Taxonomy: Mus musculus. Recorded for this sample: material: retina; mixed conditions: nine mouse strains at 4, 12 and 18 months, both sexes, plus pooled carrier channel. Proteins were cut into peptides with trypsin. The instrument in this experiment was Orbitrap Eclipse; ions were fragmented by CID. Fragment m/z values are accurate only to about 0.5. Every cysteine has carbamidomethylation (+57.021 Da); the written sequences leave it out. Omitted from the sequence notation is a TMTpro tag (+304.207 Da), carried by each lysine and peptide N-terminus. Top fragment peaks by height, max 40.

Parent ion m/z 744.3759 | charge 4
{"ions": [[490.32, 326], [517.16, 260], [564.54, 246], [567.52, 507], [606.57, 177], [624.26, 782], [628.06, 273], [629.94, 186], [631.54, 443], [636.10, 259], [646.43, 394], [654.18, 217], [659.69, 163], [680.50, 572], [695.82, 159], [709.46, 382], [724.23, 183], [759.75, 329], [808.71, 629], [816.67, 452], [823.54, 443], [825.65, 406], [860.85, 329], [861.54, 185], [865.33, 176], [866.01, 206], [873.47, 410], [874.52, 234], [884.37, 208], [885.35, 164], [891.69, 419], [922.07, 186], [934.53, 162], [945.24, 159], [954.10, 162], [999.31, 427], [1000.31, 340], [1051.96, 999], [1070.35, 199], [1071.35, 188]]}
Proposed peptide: VIEINPYLLGTMAGGAADCSFWER (prob. 0.99)
Modifications: only the fixed ones
Monoisotopic mass: 2973.4689 Da
Mass error: +1.9 ppm
Intensity explained: 38%
Backbone bonds with an ion: 10 of 23
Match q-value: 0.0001
From protein: Proteasome subunit beta type-5 (Psmb5, O55234)
Observed mass: 2973.474 Da
Ion assignments: 490.32: y3 | 646.43: b3 | 724.23: y5 | 808.71: y15^2 | 860.85: b13^2 | 865.33: y16^2 | 873.47: b5 | 874.52: b5 iso1 | 884.37: y6 | 999.31: y7 | 1000.31: y7 iso1 | 1051.96: y19^2 | 1070.35: y8